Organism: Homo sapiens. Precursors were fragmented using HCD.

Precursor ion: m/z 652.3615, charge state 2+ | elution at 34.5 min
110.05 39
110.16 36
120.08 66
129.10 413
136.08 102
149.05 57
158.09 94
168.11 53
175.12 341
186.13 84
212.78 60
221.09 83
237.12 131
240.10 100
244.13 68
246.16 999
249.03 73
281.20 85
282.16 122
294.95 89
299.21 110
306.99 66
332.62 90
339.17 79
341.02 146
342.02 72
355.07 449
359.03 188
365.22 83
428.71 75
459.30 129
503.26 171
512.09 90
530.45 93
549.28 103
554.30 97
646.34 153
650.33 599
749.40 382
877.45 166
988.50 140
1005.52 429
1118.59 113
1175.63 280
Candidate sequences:
* KGIQQVFGAEAR (very high)
Mods: none
Elemental formula: C57H94N18O17
From protein: GTPase IMAP family member 8 (GIMAP8, Q8ND71)
Protein's organism: Homo sapiens
Neutral mass: 1302.708 Da
Order not fixed by the main ion series: G8-E10
Labelled peaks: 120.08 is imm(F) | 158.09 is y1-NH3 | 168.11 is b2-H2O | 175.12 is y1 | 186.13 is b2 | 246.16 is y2 | 281.20 is b3-H2O | 299.21 is b3 | 503.26 is y5 | 650.33 is y6 | 749.40 is y7 | 877.45 is y8 | 988.50 is y9-NH3 | 1005.52 is y9 | 1118.59 is y10 | 1175.63 is y11